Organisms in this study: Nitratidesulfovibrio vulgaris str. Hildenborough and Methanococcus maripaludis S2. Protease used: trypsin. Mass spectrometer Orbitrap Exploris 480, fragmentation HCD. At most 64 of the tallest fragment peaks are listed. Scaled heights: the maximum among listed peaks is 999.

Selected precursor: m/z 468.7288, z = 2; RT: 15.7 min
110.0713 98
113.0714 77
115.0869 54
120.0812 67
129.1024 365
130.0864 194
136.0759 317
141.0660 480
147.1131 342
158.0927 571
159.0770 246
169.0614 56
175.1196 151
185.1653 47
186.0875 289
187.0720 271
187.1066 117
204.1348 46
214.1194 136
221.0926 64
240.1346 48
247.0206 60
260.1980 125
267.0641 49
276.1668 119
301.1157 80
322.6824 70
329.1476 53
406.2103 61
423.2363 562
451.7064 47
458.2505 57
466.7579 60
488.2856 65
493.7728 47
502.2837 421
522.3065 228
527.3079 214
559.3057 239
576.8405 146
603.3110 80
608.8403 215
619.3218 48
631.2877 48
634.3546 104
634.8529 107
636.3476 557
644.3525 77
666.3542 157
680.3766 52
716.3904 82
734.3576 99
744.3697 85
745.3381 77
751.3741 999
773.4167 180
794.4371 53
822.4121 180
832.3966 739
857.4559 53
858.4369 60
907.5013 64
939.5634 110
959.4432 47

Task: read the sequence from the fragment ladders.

In neutral form, the 2+ precursor at m/z 468.7288 has a mass of 935.443 Da.

y series, C-terminal residue first, counted from water plus a proton (19.018):
y1 175.1196: +156.1018 = R
y2 276.1668: +101.0472 = T
y3 423.2363: +147.0695 = F
y4 522.3065: +99.0702 = V
y5 636.3476: +114.0411 = N
y6 751.3741: +115.0265 = D
y7 822.4121: +71.0380 = A
Delta (MH+ - last y): 114.04 = N

Take a proton (1.007) as the start and read the b series from the N-terminus:
b2 186.0875: +185.0802 = tentatively A + N, or G + Q, order unknown
b3 301.1157: +115.0282 = D

The peptide matched here is NADNVFTR; its mass is calculated as 935.446 Da.

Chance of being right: 90%
Peak labels: 175.1196 -> y1+ +R, 276.1668 -> y2+ +T, 423.2363 -> y3+ +F, 522.3065 -> y4+ +V, 636.3476 -> y5+ +N, 751.3741 -> y6+ +D, 822.4121 -> y7+ +A, 186.0875 -> b2+ +NA, 301.1157 -> b3+ +D, 406.2103 -> y3-NH3+, 619.3218 -> y5-NH3+, 169.0614 -> b2-NH3+, 158.0927 -> a2+, 329.1476 -> int(DNV), 120.0812 -> immonium F